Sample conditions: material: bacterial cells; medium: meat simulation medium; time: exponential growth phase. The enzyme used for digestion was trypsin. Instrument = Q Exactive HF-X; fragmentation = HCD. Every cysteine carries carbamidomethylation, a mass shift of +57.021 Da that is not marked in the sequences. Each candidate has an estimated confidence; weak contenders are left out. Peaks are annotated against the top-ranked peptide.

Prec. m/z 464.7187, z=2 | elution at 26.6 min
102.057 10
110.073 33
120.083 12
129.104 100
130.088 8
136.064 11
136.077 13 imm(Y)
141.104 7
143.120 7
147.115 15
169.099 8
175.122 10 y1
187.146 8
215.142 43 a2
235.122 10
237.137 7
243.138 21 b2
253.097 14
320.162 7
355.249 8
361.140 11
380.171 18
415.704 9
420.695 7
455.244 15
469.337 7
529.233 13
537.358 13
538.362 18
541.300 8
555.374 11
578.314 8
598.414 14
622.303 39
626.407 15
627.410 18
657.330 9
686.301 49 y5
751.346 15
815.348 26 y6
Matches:
1. IESYM(ox)NR | 95%
Precursor error: +11.7 ppm
Matched intensity: 24%
Bonds covered: 3 of 6
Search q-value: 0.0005
From protein: Uncharacterized protein (CKN69_07430, A0A2R7ZQK5)
Protein positions: 33-39
Organism: Carnobacterium divergens